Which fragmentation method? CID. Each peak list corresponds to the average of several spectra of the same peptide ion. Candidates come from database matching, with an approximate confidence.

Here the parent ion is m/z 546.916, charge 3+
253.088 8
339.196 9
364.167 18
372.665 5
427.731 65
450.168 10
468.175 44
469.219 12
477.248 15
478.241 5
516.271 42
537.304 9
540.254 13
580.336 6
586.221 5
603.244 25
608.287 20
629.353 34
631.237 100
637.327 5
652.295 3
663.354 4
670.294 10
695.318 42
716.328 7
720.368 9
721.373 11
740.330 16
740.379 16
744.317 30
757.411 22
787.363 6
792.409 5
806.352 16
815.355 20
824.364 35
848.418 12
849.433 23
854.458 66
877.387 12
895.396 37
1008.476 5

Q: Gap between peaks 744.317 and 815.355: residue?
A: Subtraction gives 71.038, which matches the residue mass of alanine (A) (71.037).

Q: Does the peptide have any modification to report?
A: No.

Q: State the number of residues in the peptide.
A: A total of 14 residues.

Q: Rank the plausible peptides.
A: HDSQYLAESMLHAH (very high)

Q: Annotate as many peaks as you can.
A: 364.167: y3 | 477.248: y4 | 608.287: y5 | 695.318: y6 | 824.364: y7 | 895.396: y8 | 1008.476: y9 | 253.088: b2 | 468.175: b4 | 631.237: b5 | 744.317: b6 | 372.665: b6^2 | 815.355: b7 | 806.352: y7-H2O | 877.387: y8-H2O | 450.168: b4-H2O | 603.244: a5 | 716.328: a6 | 787.363: a7 | 469.219: internal-SMLH

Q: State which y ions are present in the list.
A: y3, y4, y5, y6, y7, y8 and y9.

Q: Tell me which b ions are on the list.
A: b2, b4, b5, b6 and b7.